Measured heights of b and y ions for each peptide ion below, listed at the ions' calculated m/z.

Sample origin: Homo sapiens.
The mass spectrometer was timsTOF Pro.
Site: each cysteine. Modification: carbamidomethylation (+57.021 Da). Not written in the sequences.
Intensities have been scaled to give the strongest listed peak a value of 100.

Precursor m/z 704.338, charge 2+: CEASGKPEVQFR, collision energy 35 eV
{290.08, 49}(b2) {322.19, 36}(y2)
{361.12, 72}(b3) {448.15, 21}(b4)
{450.25, 33}(y3) {505.17, 36}(b5)
{549.31, 32}(y4) {633.27, 25}(b6)
{678.36, 36}(y5) {775.41, 100}(y6)
{859.36, 29}(b8) {903.50, 24}(y7)
{960.53, 30}(y8) {1047.56, 40}(y9)
{1118.60, 21}(y10)

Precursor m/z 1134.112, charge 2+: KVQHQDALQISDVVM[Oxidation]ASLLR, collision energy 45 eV
{488.32, 66}(y4) {621.35, 94}(b5)
{706.39, 100}(y6) {736.37, 63}(b6)
{807.41, 33}(b7) {920.49, 90}(b8)
{1019.56, 70}(y9) {1106.59, 34}(y10)
{1161.64, 48}(b10) {1219.67, 67}(y11)
{1347.73, 15}(y12)

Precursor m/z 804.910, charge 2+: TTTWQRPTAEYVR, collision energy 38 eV
{437.25, 58}(y3) {490.23, 100}(b4)
{618.29, 49}(b5) {637.33, 72}(y5)
{738.38, 23}(y6) {774.39, 62}(b6)
{835.43, 49}(y7) {991.53, 66}(y8)
{1172.57, 26}(b10) {1434.70, 52}(b12)

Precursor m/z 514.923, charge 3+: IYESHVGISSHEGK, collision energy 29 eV
{204.13, 36}(y2) {277.15, 38}(b2)
{333.18, 40}(y3) {365.18, 58}(b6(2+))
{393.69, 70}(b7(2+)) {457.24, 100}(y9(2+))
{470.24, 32}(y4) {493.23, 21}(b4)
{525.77, 64}(y10(2+)) {537.27, 60}(b10(2+))
{557.27, 34}(y5) {569.29, 32}(y11(2+))
{630.29, 9}(b5) {633.81, 41}(y12(2+))
{644.30, 55}(y6) {715.34, 48}(y13(2+))
{729.36, 35}(b6) {757.38, 48}(y7)
{786.38, 37}(b7) {814.41, 45}(y8)
{913.47, 37}(y9)

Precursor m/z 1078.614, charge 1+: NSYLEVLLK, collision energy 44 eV
{365.15, 62}(b3) {373.28, 45}(y3)
{472.35, 72}(y4) {478.23, 87}(b4)
{601.39, 22}(y5) {607.27, 100}(b5)
{706.34, 55}(b6) {714.48, 33}(y6)
{819.42, 31}(b7) {932.51, 21}(b8)

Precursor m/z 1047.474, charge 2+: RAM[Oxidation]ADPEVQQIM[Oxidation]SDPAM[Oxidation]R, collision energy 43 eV
{490.24, 72}(y4) {561.24, 59}(b5)
{787.34, 64}(b7) {1014.47, 100}(b9)
{1604.70, 46}(b14)

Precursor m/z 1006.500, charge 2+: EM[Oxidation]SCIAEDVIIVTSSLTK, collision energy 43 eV
{248.16, 75}(y2) {277.09, 53}(b2)
{364.12, 24}(b3) {448.28, 13}(y4)
{524.15, 39}(b4) {535.31, 6}(y5)
{636.36, 100}(y6) {637.23, 7}(b5)
{708.27, 32}(b6) {735.42, 80}(y7)
{837.31, 22}(b7) {848.51, 63}(y8)
{952.34, 22}(b8) {961.59, 5}(y9)
{1051.41, 29}(b9) {1060.66, 19}(y10)
{1164.49, 28}(b10) {1175.69, 54}(y11)
{1277.58, 22}(b11) {1304.73, 22}(y12)
{1375.77, 27}(y13) {1488.85, 34}(y14)

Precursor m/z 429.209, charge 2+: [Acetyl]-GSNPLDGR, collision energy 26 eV
{232.14, 68}(y2) {347.17, 57}(y3)
{398.17, 47}(b4) {460.25, 53}(y4)
{511.25, 17}(b5) {626.28, 100}(b6)
{683.30, 27}(b7)